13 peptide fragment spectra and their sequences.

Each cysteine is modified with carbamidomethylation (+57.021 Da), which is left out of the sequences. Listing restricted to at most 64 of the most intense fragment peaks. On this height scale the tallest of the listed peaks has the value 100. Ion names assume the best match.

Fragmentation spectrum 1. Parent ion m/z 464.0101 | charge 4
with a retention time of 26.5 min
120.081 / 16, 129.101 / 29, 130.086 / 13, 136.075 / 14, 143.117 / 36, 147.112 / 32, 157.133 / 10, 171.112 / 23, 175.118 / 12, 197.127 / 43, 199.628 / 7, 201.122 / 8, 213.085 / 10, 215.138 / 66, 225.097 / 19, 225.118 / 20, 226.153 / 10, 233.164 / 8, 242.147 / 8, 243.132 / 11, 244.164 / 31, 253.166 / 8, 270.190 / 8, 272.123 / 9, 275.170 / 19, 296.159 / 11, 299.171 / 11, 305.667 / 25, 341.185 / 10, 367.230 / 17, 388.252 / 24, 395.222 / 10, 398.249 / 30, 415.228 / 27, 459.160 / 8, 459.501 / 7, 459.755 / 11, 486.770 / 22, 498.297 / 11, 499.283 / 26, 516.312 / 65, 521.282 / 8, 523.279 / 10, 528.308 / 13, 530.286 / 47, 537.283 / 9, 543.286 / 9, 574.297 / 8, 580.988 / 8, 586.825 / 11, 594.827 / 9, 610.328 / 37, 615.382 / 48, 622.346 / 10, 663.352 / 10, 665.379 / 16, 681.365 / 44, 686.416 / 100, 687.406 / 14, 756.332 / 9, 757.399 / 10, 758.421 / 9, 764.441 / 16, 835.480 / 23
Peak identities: 147.11 = y1+ +K, 244.16 = y2+ +P, 415.23 = y4+ +GN, 528.31 = y5+ +I, 665.38 = y6+ +H, 764.44 = y7+ +V, 835.48 = y8+ +A, 486.77 = y9++ +H, 530.29 = y10++ +S, 586.83 = y11++ +L, 622.35 = y12++ +A, 270.19 = b2+ +LR, 398.25 = b3+ +Q, 199.63 = b3++, 610.33 = b5+ +PD, 305.67 = b5++, 681.37 = b6+ +A, 341.19 = b6++, 594.83 = b11++, 663.35 = b12++ +H, 537.28 = b15+++ +IGN, 129.10 = y1-H2O+, 130.09 = y1-NH3+, 226.15 = y2-H2O+, 521.28 = y10-H2O++, 253.17 = b2-NH3+, 459.50 = prec-H2O++++, 459.76 = prec-NH3++++, 143.12 = int. AV-CO, 171.11 = int. AV, 201.12 = int. LS, 213.09 = int. PD, 225.10 = int. SH
Candidate: LRQPDALSHAVHIGNPK [99%]
Modifications: none | Explained intensity: 49% | Protein match: Phenylalanine--tRNA ligase beta subunit (fars-3, Q19713) | Residues: 428-444 | Neutral mass: 1852.011 Da

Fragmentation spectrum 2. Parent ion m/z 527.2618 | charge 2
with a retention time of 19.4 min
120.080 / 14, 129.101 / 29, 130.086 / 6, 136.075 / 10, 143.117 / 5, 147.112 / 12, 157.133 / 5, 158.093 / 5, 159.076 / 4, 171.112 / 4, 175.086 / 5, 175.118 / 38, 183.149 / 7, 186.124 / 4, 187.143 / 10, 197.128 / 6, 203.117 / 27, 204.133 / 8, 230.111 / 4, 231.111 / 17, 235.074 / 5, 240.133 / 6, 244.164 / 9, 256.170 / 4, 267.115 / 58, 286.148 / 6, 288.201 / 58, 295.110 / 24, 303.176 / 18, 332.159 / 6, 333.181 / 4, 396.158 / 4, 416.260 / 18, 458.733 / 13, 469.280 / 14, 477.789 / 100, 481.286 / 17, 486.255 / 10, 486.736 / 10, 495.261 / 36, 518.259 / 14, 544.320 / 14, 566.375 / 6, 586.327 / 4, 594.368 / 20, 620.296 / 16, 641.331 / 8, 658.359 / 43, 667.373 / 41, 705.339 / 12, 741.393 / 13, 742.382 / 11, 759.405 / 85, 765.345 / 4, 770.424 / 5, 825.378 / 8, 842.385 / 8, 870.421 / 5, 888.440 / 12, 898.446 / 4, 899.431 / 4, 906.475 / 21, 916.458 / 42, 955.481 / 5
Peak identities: 175.12 = y1+ +R, 303.18 = y2+ +Q, 416.26 = y3+ +L, 544.32 = y4+ +Q, 658.36 = y5+ +N, 759.41 = y6+ +T, 906.48 = y7+ +F, 295.11 = b2+ +M(ox)F, 396.16 = b3+ +T, 158.09 = y1-NH3+, 286.15 = y2-NH3+, 641.33 = y5-NH3+, 741.39 = y6-H2O+, 742.38 = y6-NH3+, 231.11 = b2-CH4SO+, 332.16 = b3-CH4SO+, 267.12 = a2+, 495.26 = prec-CH4SO++, 120.08 = immonium F
Candidate: M(ox)FTNQLQR [99%]
Modifications: oxidation on M1 | Explained intensity: 42% | Protein match: Protein argonaute-1 (alg-1, G5EES3) | Residues: 633-640 | Neutral mass: 1052.509 Da

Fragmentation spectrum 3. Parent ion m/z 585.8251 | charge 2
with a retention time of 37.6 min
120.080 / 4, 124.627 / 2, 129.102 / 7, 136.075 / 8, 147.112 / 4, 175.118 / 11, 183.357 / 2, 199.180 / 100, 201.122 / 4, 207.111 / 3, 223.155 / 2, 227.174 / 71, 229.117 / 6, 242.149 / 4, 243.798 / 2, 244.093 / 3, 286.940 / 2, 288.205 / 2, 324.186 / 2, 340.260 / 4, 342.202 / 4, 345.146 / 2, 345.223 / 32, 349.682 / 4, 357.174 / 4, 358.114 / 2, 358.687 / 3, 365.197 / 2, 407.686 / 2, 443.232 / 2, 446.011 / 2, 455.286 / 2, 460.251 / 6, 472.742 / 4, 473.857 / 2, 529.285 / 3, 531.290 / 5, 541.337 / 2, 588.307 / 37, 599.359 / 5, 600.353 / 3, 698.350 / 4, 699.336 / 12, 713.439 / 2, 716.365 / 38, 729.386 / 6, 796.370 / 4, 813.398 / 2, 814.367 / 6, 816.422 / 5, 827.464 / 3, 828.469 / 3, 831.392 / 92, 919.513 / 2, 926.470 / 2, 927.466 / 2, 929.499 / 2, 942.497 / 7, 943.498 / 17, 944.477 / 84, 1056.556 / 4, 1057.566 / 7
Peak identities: 175.12 = y1+ +R, 288.21 = y2+ +L, 345.22 = y3+ +G, 460.25 = y4+ +D, 531.29 = y5+ +A, 588.31 = y6+ +G, 716.37 = y7+ +Q, 358.69 = y7++, 831.39 = y8+ +D, 944.48 = y9+ +I, 472.74 = y9++, 1057.57 = y10+ +L, 529.29 = y10++, 227.17 = b2+ +LL, 340.26 = b3+ +I, 455.29 = b4+ +D, 698.35 = y7-H2O+, 699.34 = y7-NH3+, 349.68 = y7-H2O++, 814.37 = y8-NH3+, 407.69 = y8-NH3++, 926.47 = y9-H2O+, 199.18 = a2+, 201.12 = int. ID-CO, 229.12 = int. ID, 244.09 = int. DQ, 342.20 = int. LID, 357.17 = int. IDQ, 927.47 = y9-H2O+ iso1
Candidate: LLIDQGADGLR [99%]
Modifications: none | Explained intensity: 82% | Neutral mass: 1169.636 Da

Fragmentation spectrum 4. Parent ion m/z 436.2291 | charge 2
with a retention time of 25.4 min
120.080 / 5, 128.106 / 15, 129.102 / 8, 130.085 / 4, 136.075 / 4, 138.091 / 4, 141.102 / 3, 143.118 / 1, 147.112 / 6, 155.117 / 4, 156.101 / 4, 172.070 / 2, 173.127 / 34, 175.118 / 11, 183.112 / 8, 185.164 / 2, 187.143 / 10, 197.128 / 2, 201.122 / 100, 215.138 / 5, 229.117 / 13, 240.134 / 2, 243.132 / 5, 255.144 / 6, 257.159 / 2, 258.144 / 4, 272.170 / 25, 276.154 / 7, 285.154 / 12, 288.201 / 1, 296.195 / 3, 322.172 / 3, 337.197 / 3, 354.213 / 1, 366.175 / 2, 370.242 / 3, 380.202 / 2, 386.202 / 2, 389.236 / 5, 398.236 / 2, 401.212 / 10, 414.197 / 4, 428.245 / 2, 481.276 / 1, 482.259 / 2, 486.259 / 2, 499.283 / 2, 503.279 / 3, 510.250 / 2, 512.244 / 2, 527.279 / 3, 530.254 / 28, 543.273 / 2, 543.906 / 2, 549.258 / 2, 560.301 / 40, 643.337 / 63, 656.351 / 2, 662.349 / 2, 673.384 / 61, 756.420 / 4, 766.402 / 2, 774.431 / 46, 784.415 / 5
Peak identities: 175.12 = y1+ +R, 272.17 = y2+ +P, 401.21 = y3+ +E, 530.25 = y4+ +E, 643.34 = y5+ +L, 322.17 = y5++, 756.42 = y6+ +I, 229.12 = b2+ +DI, 255.14 = y2-NH3+, 512.24 = y4-H2O+, 201.12 = a2+, 215.14 = int. LE-CO, 243.13 = int. LE
Candidate: DILEEPR [99%]
Modifications: none | Explained intensity: 44% | Protein match: Cell division cycle protein 27 homolog (mat-1, Q9N593) | Residues: 126-132 | Neutral mass: 870.444 Da

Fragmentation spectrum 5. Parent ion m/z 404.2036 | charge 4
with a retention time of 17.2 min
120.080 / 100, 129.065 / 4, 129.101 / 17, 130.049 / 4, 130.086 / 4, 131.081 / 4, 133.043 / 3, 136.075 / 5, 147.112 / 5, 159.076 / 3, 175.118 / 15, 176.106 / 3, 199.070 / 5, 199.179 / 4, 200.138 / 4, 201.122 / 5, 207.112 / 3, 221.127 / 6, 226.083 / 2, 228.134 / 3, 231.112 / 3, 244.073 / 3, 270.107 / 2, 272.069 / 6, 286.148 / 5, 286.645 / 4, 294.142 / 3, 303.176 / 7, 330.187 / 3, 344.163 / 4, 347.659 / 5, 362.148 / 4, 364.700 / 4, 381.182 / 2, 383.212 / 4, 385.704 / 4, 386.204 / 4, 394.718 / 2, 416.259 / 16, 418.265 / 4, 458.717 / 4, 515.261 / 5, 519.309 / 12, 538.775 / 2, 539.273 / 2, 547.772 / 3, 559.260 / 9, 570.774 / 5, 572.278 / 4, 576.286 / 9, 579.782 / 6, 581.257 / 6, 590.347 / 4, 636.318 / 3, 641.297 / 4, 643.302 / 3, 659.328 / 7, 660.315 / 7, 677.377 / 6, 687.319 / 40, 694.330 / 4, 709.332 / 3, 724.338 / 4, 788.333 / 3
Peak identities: 175.12 = y1+ +R, 383.21 = y3+ +AH, 641.30 = y5+ +EE, 788.33 = y6+ +M(ox), 458.72 = y7++ +K, 515.26 = y8++ +L, 579.78 = y9++ +E, 636.32 = y10++ +L, 724.34 = y6-CH4SO+, 570.77 = y9-H2O++, 643.30 = b11-NH3++, 201.12 = a2+
Candidate: VENLELKM(ox)EEAHR [90%]
Modifications: oxidation on M8 | Explained intensity: 14% | Protein match: HoloCentric chromosome binding Protein (hcp-1, O76447) | Residues: 612-624 | Neutral mass: 1612.785 Da

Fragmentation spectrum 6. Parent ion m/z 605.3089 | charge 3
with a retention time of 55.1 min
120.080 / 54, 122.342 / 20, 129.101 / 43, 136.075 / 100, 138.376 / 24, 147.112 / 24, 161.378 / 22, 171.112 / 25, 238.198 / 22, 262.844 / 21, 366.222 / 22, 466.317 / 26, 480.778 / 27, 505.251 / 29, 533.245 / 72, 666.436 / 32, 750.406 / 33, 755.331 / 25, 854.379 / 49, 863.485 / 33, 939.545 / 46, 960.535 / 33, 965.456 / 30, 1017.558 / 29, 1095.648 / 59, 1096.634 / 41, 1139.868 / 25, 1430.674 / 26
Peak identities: 147.11 = y1+ +K, 750.41 = y6+, 863.49 = y7+ +L, 960.54 = y8+ +P, 480.78 = y8++, 1017.56 = y9+ +G, 533.25 = b4+, 854.38 = b7+ +YTG, 129.10 = y1-H2O+, 505.25 = a4+, 120.08 = immonium F, 136.08 = immonium Y
Candidate: RDNFYTGPLDELFVK [90%]
Modifications: none | Explained intensity: 53% | Protein match: Stress-activated map kinase-interacting protein 1 homolog (sinh-1, Q9NA80) | Residues: 100-114 | Neutral mass: 1812.905 Da

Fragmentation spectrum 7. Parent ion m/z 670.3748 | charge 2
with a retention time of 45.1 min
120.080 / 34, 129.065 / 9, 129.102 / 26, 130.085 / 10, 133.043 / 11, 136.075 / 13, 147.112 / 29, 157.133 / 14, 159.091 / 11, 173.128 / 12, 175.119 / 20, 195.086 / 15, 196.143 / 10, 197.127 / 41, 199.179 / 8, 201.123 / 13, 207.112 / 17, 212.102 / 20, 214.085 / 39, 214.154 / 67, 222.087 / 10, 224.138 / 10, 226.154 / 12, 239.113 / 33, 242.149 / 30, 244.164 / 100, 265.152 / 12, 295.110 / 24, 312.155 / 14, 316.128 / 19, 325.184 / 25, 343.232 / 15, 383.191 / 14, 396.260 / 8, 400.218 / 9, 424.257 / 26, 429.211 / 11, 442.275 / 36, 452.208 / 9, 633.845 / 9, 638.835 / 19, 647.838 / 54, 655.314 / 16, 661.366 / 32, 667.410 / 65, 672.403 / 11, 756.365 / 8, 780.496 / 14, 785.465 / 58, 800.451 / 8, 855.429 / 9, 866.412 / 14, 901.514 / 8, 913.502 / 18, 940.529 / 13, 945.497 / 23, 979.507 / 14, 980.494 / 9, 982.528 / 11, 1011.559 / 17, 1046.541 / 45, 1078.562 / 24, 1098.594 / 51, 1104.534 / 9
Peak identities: 147.11 = y1+ +K, 244.16 = y2+ +P, 343.23 = y3+ +V, 667.41 = y6+ +PNI, 780.50 = y7+ +L, 940.53 = y8+ +C, 1011.56 = y9+ +A, 1098.59 = y10+ +S, 242.15 = b2+ +QL, 400.22 = b4+ +SA, 129.10 = y1-H2O+, 130.09 = y1-NH3+, 226.15 = y2-H2O+, 224.14 = b2-H2O+, 312.16 = b3-NH3+, 383.19 = b4-NH3+, 655.31 = b6-H2O+, 866.41 = b8-H2O+, 979.51 = b9-H2O+, 1078.56 = b10-H2O+, 214.15 = a2+, 661.37 = prec-H2O++, 173.13 = int. LS-CO, 197.13 = int. VP, 201.12 = int. LS, 212.10 = int. PN, 325.18 = int. LPN, 424.26 = int. PNIV, 133.04 = immonium C(cam)
Candidate: QLSACLPNIVPK [99%]
Modifications: only the fixed ones | Explained intensity: 53% | Protein match: TOG domain-containing protein (gcn-1, B3CJ34) | Residues: 1500-1511 | Neutral mass: 1338.735 Da

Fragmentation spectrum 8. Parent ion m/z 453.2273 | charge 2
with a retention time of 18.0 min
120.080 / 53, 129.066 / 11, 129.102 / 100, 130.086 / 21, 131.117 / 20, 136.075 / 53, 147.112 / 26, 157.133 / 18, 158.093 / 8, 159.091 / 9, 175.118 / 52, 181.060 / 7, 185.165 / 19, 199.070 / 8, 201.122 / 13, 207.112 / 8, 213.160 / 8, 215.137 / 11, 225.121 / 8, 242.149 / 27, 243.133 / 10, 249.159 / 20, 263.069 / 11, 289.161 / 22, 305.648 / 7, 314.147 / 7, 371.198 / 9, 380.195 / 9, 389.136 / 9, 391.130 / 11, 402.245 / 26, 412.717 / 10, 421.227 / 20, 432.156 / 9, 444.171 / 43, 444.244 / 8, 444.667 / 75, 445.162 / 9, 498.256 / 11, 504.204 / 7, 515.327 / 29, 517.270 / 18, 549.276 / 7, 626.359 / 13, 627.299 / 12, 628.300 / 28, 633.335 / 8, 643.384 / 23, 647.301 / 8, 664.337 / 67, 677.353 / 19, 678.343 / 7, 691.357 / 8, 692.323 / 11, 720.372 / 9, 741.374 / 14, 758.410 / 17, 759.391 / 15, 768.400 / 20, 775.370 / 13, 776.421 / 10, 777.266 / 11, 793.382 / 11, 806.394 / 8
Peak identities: 175.12 = y1+ +R, 289.16 = y2+ +N, 402.25 = y3+ +L, 515.33 = y4+ +L, 643.38 = y5+ +Q, 758.41 = y6+ +D, 263.07 = b2+ +M(ox)D, 391.13 = b3+ +Q, 504.20 = b4+ +L, 158.09 = y1-NH3+, 626.36 = y5-NH3+, 741.37 = y6-NH3+, 371.20 = y6-NH3++, 199.07 = b2-CH4SO+, 421.23 = prec-CH4SO++
Candidate: M(ox)DQLLNR [99%]
Modifications: oxidation on M1 | Explained intensity: 22% | Protein match: Conserved oligomeric Golgi complex subunit 4 (cogc-4, Q95XZ0) | Residues: 428-434 | Neutral mass: 904.440 Da

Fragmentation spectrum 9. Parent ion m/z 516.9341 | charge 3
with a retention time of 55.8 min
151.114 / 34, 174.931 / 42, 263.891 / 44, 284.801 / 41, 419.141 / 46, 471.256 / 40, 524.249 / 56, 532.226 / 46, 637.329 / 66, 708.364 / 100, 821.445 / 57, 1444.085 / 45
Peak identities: 524.25 = y4+, 637.33 = y5+ +I, 708.36 = y6+ +A, 821.45 = y7+ +I, 419.14 = b4+, 532.23 = b5+ +L
Candidate: SESDLPVIAIDSFR [90%]
Modifications: none | Explained intensity: 60% | Protein match: Thioredoxin domain-containing protein (erp-44.1, Q304D5) | Residues: 325-338 | Neutral mass: 1547.780 Da

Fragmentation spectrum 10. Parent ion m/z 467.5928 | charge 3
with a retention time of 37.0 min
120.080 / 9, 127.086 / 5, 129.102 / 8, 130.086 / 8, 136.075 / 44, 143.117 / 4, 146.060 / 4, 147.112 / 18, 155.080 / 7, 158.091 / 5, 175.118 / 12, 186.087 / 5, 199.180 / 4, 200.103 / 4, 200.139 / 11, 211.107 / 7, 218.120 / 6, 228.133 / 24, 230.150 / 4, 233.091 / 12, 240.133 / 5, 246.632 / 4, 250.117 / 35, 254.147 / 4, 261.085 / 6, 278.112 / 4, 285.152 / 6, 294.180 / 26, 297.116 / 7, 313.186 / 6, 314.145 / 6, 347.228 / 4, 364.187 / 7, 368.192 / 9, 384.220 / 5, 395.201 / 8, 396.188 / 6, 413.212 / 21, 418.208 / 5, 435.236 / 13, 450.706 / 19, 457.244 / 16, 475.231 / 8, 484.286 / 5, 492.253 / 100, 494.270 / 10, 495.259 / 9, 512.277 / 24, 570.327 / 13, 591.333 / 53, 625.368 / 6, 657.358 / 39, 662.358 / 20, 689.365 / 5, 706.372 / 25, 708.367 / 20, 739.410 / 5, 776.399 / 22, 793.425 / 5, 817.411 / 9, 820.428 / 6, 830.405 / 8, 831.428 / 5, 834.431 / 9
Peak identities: 175.12 = y1+ +R, 435.24 = y3+ +PY, 218.12 = y3++, 492.25 = y4+ +G, 246.63 = y4++, 591.33 = y5+ +V, 662.36 = y6+ +A, 776.40 = y7+ +N, 200.10 = b2+ +QA, 314.15 = b3+ +N, 413.21 = b4+ +V, 512.28 = b5+ +V, 625.37 = b6+ +I, 739.41 = b7+ +N, 158.09 = y1-NH3+, 418.21 = y3-NH3+, 475.23 = y4-NH3+, 297.12 = b3-NH3+, 395.20 = b4-H2O+, 396.19 = b4-NH3+, 494.27 = b5-H2O+, 495.26 = b5-NH3+, 793.43 = b8-NH3+, 484.29 = a5+, 127.09 = int. GP-CO, 155.08 = int. GP, 186.09 = int. AN, 200.14 = int. IN-CO, 228.13 = int. IN, 254.15 = int. VGP, 313.19 = int. NVV, 384.22 = int. ANVV, 136.08 = immonium Y
Candidate: QANVVINAVGPYR [99%]
Modifications: none | Explained intensity: 57% | Protein match: Lipid droplet localized protein (ldp-1, Q9GZE9) | Residues: 81-93 | Neutral mass: 1399.757 Da

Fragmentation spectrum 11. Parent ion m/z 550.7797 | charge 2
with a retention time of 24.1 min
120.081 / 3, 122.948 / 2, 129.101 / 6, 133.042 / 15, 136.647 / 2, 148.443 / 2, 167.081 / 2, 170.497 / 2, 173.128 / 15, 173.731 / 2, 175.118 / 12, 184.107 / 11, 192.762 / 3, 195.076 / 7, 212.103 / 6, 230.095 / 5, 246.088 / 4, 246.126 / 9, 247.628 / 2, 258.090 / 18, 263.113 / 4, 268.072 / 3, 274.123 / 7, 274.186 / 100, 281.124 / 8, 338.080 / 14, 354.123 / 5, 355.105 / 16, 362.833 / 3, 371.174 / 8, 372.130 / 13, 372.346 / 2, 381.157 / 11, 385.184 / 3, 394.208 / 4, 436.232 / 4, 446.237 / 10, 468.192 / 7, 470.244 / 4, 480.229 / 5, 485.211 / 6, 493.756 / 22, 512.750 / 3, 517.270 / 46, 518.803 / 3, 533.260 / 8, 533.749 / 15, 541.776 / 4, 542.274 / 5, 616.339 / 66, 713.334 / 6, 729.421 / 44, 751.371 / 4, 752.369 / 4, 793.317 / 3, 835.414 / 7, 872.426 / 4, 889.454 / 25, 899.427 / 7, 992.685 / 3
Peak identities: 175.12 = y1+ +R, 274.19 = y2+ +V, 446.24 = y4+ +GD, 517.27 = y5+ +A, 616.34 = y6+ +V, 729.42 = y7+ +I, 889.45 = y8+ +C, 493.76 = y9++ +P, 212.10 = b2+ +NP, 372.13 = b3+ +C, 485.21 = b4+ +I, 872.43 = y8-NH3+, 195.08 = b2-NH3+, 354.12 = b3-H2O+, 355.11 = b3-NH3+, 468.19 = b4-NH3+, 184.11 = a2+, 541.78 = prec-H2O++, 230.10 = int. PC-CO, 246.13 = int. CI-CO, 258.09 = int. PC, 274.12 = int. CI, 371.17 = int. PCI, 470.24 = int. PCIV, 133.04 = immonium C(cam), 542.27 = prec-H2O++ iso1
Candidate: NPCIVAGDVR [99%]
Modifications: only the fixed ones | Explained intensity: 74% | Protein match: RNA-directed RNA polymerase (ego-1, G5EBQ3) | Residues: 930-939 | Neutral mass: 1099.545 Da

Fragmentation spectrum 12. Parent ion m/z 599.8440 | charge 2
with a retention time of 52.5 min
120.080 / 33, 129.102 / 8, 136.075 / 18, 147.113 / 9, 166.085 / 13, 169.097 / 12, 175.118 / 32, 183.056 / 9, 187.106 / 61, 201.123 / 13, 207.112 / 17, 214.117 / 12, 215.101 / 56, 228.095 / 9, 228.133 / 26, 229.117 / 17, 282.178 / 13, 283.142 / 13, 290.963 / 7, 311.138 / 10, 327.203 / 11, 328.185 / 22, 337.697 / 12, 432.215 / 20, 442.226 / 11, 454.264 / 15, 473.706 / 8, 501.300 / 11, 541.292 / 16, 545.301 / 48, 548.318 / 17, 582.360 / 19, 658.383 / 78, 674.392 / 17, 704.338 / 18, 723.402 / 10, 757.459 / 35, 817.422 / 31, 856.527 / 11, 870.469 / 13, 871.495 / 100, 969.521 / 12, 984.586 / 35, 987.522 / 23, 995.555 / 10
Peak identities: 175.12 = y1+ +R, 432.22 = y3+ +QE, 545.30 = y4+ +L, 658.38 = y5+ +L, 757.46 = y6+ +V, 871.50 = y7+ +N, 984.59 = y8+ +I, 215.10 = b2+ +DV, 328.19 = b3+ +I, 442.23 = b4+ +N, 541.29 = b5+ +V, 187.11 = a2+, 214.12 = int. NV, 228.13 = int. IN, 327.20 = int. VIN
Candidate: DVINVLLQER [99%]
Modifications: none | Explained intensity: 57% | Protein match: SH2 domain-containing protein (rde-2, Q19672) | Residues: 390-399 | Neutral mass: 1197.673 Da

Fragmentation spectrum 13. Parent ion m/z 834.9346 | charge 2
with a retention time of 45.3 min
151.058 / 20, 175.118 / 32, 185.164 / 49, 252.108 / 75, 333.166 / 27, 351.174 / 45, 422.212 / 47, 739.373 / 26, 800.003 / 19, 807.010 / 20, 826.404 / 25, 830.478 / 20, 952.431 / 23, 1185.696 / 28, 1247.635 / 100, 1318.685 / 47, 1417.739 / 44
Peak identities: 1247.64 = y11+, 1318.69 = y12+ +A, 1417.74 = y13+ +V, 252.11 = b2+ +HN, 351.17 = b3+ +V, 422.21 = b4+ +A, 830.48 = b8+, 333.17 = b3-H2O+, 826.40 = prec-NH3++
Candidate: HNVAPVVLVFDEDSK [90%]
Modifications: none | Explained intensity: 67% | Protein match: Probable exosome complex exonuclease RRP44 (dis-3, Q17632) | Residues: 172-186 | Neutral mass: 1667.855 Da

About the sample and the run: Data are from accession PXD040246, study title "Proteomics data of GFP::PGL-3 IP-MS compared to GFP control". This one is from Caenorhabditis elegans. Immunoprecipitation-mass spectrometry was used to identify protein components of PGL granules in heat-stressed Caenorhabditis elegans embryos. GFP::PGL-3 was pulled down with GFP-Trap beads from extracts of embryos grown at 26 °C and compared with a GFP-only control pull-down. The sample: material: embryos; treatment: heat stress (26 °C); extract: GFP-Trap immunoprecipitation. The digest was prepared with trypsin. The peptide ions were fragmented by HCD; the mass spectrometer was Orbitrap Exploris 480.